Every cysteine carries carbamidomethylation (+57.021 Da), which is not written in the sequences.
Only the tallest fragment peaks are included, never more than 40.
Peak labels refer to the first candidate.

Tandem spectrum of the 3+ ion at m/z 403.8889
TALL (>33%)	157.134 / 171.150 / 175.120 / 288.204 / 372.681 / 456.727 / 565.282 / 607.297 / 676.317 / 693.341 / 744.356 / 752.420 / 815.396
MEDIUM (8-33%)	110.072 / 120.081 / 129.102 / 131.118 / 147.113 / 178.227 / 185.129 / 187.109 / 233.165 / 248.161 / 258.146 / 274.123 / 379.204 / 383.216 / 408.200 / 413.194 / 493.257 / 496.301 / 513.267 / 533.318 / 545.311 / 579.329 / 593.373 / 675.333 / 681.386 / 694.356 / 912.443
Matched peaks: y1 = 175.120 | y4 = 493.257 | y5 = 607.297 | y6 = 744.356 | y6++ = 372.681 | y7 = 815.396 | y7++ = 408.200 | y8 = 912.443 | y8++ = 456.727 | y9++ = 513.267 | b2 = 185.129 | a2 = 157.134 | imm(H) = 110.072 | imm(F) = 120.081
First choice: LALPAHNFNGR
Match confidence: confident, 99%
PTMs: none
Calculated mass: 1208.6414 Da
Mass error: +2.8 ppm
Intensity explained: 49%
Cleavages seen: 7 of 10
Observed mass: 1208.645 Da
Cleavage: one end was not made by the enzyme

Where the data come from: Digested with trypsin. Fragment spectra were generated by HCD and measured on Orbitrap Fusion Lumos.